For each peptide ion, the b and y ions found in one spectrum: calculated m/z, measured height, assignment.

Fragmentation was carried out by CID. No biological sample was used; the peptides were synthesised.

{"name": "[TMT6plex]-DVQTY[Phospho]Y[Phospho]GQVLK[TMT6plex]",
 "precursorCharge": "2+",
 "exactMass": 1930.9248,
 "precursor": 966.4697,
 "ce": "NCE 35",
 "peak_list": [
  {"mz": 345.197, "I": 80.0, "assignment": "b1"},
  {"mz": 376.276, "I": 100.0, "assignment": "y1"},
  {"mz": 387.258, "I": 1.0, "assignment": "y5^2"},
  {"mz": 444.266, "I": 83.0, "assignment": "b2"},
  {"mz": 489.360, "I": 72.0, "assignment": "y2"},
  {"mz": 572.324, "I": 51.0, "assignment": "b3"},
  {"mz": 588.428, "I": 48.0, "assignment": "y3"},
  {"mz": 673.372, "I": 17.0, "assignment": "b4"},
  {"mz": 680.811, "I": 2.0, "assignment": "y8^2"},
  {"mz": 716.487, "I": 10.0, "assignment": "y4"},
  {"mz": 773.508, "I": 24.0, "assignment": "y5"},
  {"mz": 916.401, "I": 51.0, "assignment": "b5"},
  {"mz": 1016.538, "I": 19.0, "assignment": "y6"},
  {"mz": 1159.431, "I": 11.0, "assignment": "b6"},
  {"mz": 1216.453, "I": 6.0, "assignment": "b7"},
  {"mz": 1259.568, "I": 14.0, "assignment": "y7"},
  {"mz": 1344.511, "I": 29.0, "assignment": "b8"},
  {"mz": 1360.615, "I": 41.0, "assignment": "y8"},
  {"mz": 1443.580, "I": 58.0, "assignment": "b9"},
  {"mz": 1488.674, "I": 1.0, "assignment": "y9"},
  {"mz": 1556.664, "I": 71.0, "assignment": "b10"},
  {"mz": 1587.742, "I": 37.0, "assignment": "y10"}
]}

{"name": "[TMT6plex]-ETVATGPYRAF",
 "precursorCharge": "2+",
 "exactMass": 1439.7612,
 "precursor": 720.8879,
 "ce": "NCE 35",
 "peak_list": [
  {"mz": 237.123, "I": 1.0, "assignment": "y2"},
  {"mz": 359.213, "I": 32.0, "assignment": "b1"},
  {"mz": 393.224, "I": 3.0, "assignment": "y3"},
  {"mz": 460.260, "I": 29.0, "assignment": "b2"},
  {"mz": 541.785, "I": 9.0, "assignment": "y10^2"},
  {"mz": 556.288, "I": 2.0, "assignment": "y4"},
  {"mz": 559.329, "I": 46.0, "assignment": "b3"},
  {"mz": 602.830, "I": 100.0, "assignment": "b9^2"},
  {"mz": 630.366, "I": 74.0, "assignment": "b4"},
  {"mz": 638.348, "I": 35.0, "assignment": "b10^2"},
  {"mz": 653.341, "I": 14.0, "assignment": "y5"},
  {"mz": 710.362, "I": 20.0, "assignment": "y6"},
  {"mz": 731.414, "I": 32.0, "assignment": "b5"},
  {"mz": 788.435, "I": 52.0, "assignment": "b6"},
  {"mz": 811.410, "I": 32.0, "assignment": "y7"},
  {"mz": 882.447, "I": 51.0, "assignment": "y8"},
  {"mz": 885.488, "I": 2.0, "assignment": "b7"},
  {"mz": 981.515, "I": 29.0, "assignment": "y9"},
  {"mz": 1048.551, "I": 16.0, "assignment": "b8"},
  {"mz": 1082.563, "I": 57.0, "assignment": "y10"}
]}

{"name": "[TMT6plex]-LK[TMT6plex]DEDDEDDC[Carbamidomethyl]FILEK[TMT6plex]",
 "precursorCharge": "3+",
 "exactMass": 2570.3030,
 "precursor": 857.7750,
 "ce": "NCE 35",
 "peak_list": [
  {"mz": 343.254, "I": 3.0, "assignment": "b1"},
  {"mz": 350.760, "I": 3.0, "assignment": "b2^2"},
  {"mz": 376.276, "I": 37.0, "assignment": "y1"},
  {"mz": 408.273, "I": 39.0, "assignment": "b3^2"},
  {"mz": 472.794, "I": 8.0, "assignment": "b4^2"},
  {"mz": 505.318, "I": 30.0, "assignment": "y2"},
  {"mz": 530.308, "I": 47.0, "assignment": "b5^2"},
  {"mz": 577.310, "I": 2.0, "assignment": "y7^2"},
  {"mz": 587.821, "I": 68.0, "assignment": "b6^2"},
  {"mz": 618.402, "I": 86.0, "assignment": "y3"},
  {"mz": 634.823, "I": 1.0, "assignment": "y8^2"},
  {"mz": 652.343, "I": 12.0, "assignment": "b7^2"},
  {"mz": 699.345, "I": 3.0, "assignment": "y9^2"},
  {"mz": 700.512, "I": 5.0, "assignment": "b2"},
  {"mz": 709.856, "I": 49.0, "assignment": "b8^2"},
  {"mz": 731.486, "I": 39.0, "assignment": "y4"},
  {"mz": 767.370, "I": 100.0, "assignment": "b9^2"},
  {"mz": 814.372, "I": 15.0, "assignment": "y11^2"},
  {"mz": 815.539, "I": 14.0, "assignment": "b3"},
  {"mz": 847.385, "I": 32.0, "assignment": "b10^2"},
  {"mz": 878.555, "I": 19.0, "assignment": "y5"},
  {"mz": 920.919, "I": 92.0, "assignment": "b11^2"},
  {"mz": 936.406, "I": 1.0, "assignment": "y13^2"},
  {"mz": 944.582, "I": 3.0, "assignment": "b4"},
  {"mz": 977.461, "I": 90.0, "assignment": "b12^2"},
  {"mz": 1034.003, "I": 39.0, "assignment": "b13^2"},
  {"mz": 1038.586, "I": 37.0, "assignment": "y6"},
  {"mz": 1059.609, "I": 4.0, "assignment": "b5"},
  {"mz": 1098.525, "I": 30.0, "assignment": "b14^2"},
  {"mz": 1115.035, "I": 5.0, "assignment": "y14^2"},
  {"mz": 1153.612, "I": 24.0, "assignment": "y7"},
  {"mz": 1174.636, "I": 5.0, "assignment": "b6"},
  {"mz": 1268.639, "I": 6.0, "assignment": "y8"},
  {"mz": 1303.678, "I": 2.0, "assignment": "b7"},
  {"mz": 1397.682, "I": 16.0, "assignment": "y9"},
  {"mz": 1418.705, "I": 2.0, "assignment": "b8"},
  {"mz": 1512.709, "I": 11.0, "assignment": "y10"},
  {"mz": 1533.732, "I": 4.0, "assignment": "b9"},
  {"mz": 1627.736, "I": 2.0, "assignment": "y11"},
  {"mz": 1756.778, "I": 7.0, "assignment": "y12"}
]}

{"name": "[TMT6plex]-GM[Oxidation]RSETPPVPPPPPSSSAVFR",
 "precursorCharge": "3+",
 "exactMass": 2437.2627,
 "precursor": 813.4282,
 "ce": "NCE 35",
 "peak_list": [
  {"mz": 377.198, "I": 3.0, "assignment": "y7^2"},
  {"mz": 425.725, "I": 2.0, "assignment": "y8^2"},
  {"mz": 434.227, "I": 1.0, "assignment": "b2"},
  {"mz": 454.229, "I": 2.0, "assignment": "b6^2"},
  {"mz": 474.251, "I": 18.0, "assignment": "y9^2"},
  {"mz": 492.293, "I": 5.0, "assignment": "y4"},
  {"mz": 502.755, "I": 3.0, "assignment": "b7^2"},
  {"mz": 522.777, "I": 27.0, "assignment": "y10^2"},
  {"mz": 551.282, "I": 4.0, "assignment": "b8^2"},
  {"mz": 571.304, "I": 23.0, "assignment": "y11^2"},
  {"mz": 579.325, "I": 8.0, "assignment": "y5"},
  {"mz": 590.328, "I": 3.0, "assignment": "b3"},
  {"mz": 600.816, "I": 26.0, "assignment": "b9^2"},
  {"mz": 619.830, "I": 100.0, "assignment": "y12^2"},
  {"mz": 649.342, "I": 10.0, "assignment": "b10^2"},
  {"mz": 666.357, "I": 3.0, "assignment": "y6"},
  {"mz": 669.364, "I": 2.0, "assignment": "y13^2"},
  {"mz": 677.360, "I": 2.0, "assignment": "b4"},
  {"mz": 697.869, "I": 5.0, "assignment": "b11^2"},
  {"mz": 717.891, "I": 4.0, "assignment": "y14^2"},
  {"mz": 746.395, "I": 4.0, "assignment": "b12^2"},
  {"mz": 753.389, "I": 3.0, "assignment": "y7"},
  {"mz": 766.417, "I": 8.0, "assignment": "y15^2"},
  {"mz": 794.921, "I": 10.0, "assignment": "b13^2"},
  {"mz": 806.403, "I": 3.0, "assignment": "b5"},
  {"mz": 843.448, "I": 2.0, "assignment": "b14^2"},
  {"mz": 850.442, "I": 7.0, "assignment": "y8"},
  {"mz": 881.462, "I": 2.0, "assignment": "y17^2"},
  {"mz": 907.451, "I": 6.0, "assignment": "b6"},
  {"mz": 924.978, "I": 5.0, "assignment": "y18^2"},
  {"mz": 930.480, "I": 14.0, "assignment": "b16^2"},
  {"mz": 947.495, "I": 6.0, "assignment": "y9"},
  {"mz": 973.996, "I": 12.0, "assignment": "b17^2"},
  {"mz": 1003.029, "I": 3.0, "assignment": "y19^2"},
  {"mz": 1004.503, "I": 1.0, "assignment": "b7"},
  {"mz": 1009.514, "I": 2.0, "assignment": "b18^2"},
  {"mz": 1044.547, "I": 9.0, "assignment": "y10"},
  {"mz": 1059.049, "I": 2.0, "assignment": "b19^2"},
  {"mz": 1076.546, "I": 3.0, "assignment": "y20^2"},
  {"mz": 1101.556, "I": 1.0, "assignment": "b8"},
  {"mz": 1132.583, "I": 10.0, "assignment": "b20^2"},
  {"mz": 1141.600, "I": 35.0, "assignment": "y11"},
  {"mz": 1200.624, "I": 47.0, "assignment": "b9"},
  {"mz": 1238.653, "I": 10.0, "assignment": "y12"},
  {"mz": 1297.677, "I": 2.0, "assignment": "b10"}
]}

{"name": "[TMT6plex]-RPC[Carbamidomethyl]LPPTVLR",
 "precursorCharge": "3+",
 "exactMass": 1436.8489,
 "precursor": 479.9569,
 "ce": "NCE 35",
 "peak_list": [
  {"mz": 175.119, "I": 25.0, "assignment": "y1"},
  {"mz": 194.139, "I": 3.0, "assignment": "y3^2"},
  {"mz": 242.166, "I": 1.0, "assignment": "b2^2"},
  {"mz": 288.203, "I": 16.0, "assignment": "y2"},
  {"mz": 293.190, "I": 6.0, "assignment": "y5^2"},
  {"mz": 322.181, "I": 10.0, "assignment": "b3^2"},
  {"mz": 341.716, "I": 33.0, "assignment": "y6^2"},
  {"mz": 378.723, "I": 11.0, "assignment": "b4^2"},
  {"mz": 386.271, "I": 6.0, "assignment": "b1"},
  {"mz": 387.271, "I": 5.0, "assignment": "y3"},
  {"mz": 398.258, "I": 2.0, "assignment": "y7^2"},
  {"mz": 427.249, "I": 16.0, "assignment": "b5^2"},
  {"mz": 475.776, "I": 1.0, "assignment": "b6^2"},
  {"mz": 483.324, "I": 3.0, "assignment": "b2"},
  {"mz": 488.319, "I": 5.0, "assignment": "y4"},
  {"mz": 526.800, "I": 36.0, "assignment": "y9^2"},
  {"mz": 575.834, "I": 100.0, "assignment": "b8^2"},
  {"mz": 585.372, "I": 27.0, "assignment": "y5"},
  {"mz": 632.376, "I": 57.0, "assignment": "b9^2"},
  {"mz": 643.355, "I": 6.0, "assignment": "b3"},
  {"mz": 682.425, "I": 50.0, "assignment": "y6"},
  {"mz": 756.439, "I": 4.0, "assignment": "b4"},
  {"mz": 795.509, "I": 3.0, "assignment": "y7"},
  {"mz": 1051.592, "I": 3.0, "assignment": "b7"},
  {"mz": 1052.592, "I": 3.0, "assignment": "y9"},
  {"mz": 1150.660, "I": 3.0, "assignment": "b8"}
]}

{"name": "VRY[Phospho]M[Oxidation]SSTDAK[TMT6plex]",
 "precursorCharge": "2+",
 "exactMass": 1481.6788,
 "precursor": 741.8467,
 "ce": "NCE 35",
 "peak_list": [
  {"mz": 256.177, "I": 1.0, "assignment": "b2"},
  {"mz": 376.276, "I": 12.0, "assignment": "y1"},
  {"mz": 447.313, "I": 100.0, "assignment": "y2"},
  {"mz": 499.206, "I": 2.0, "assignment": "b3"},
  {"mz": 518.694, "I": 5.0, "assignment": "b8^2"},
  {"mz": 562.340, "I": 9.0, "assignment": "y3"},
  {"mz": 614.262, "I": 3.0, "assignment": "y8^2"},
  {"mz": 646.242, "I": 5.0, "assignment": "b4"},
  {"mz": 663.387, "I": 12.0, "assignment": "y4"},
  {"mz": 692.312, "I": 33.0, "assignment": "y9^2"},
  {"mz": 733.274, "I": 45.0, "assignment": "b5"},
  {"mz": 750.419, "I": 6.0, "assignment": "y5"},
  {"mz": 820.306, "I": 2.0, "assignment": "b6"},
  {"mz": 837.452, "I": 3.0, "assignment": "y6"},
  {"mz": 921.354, "I": 2.0, "assignment": "b7"},
  {"mz": 984.487, "I": 3.0, "assignment": "y7"},
  {"mz": 1036.380, "I": 65.0, "assignment": "b8"},
  {"mz": 1107.418, "I": 6.0, "assignment": "b9"},
  {"mz": 1227.517, "I": 3.0, "assignment": "y8"}
]}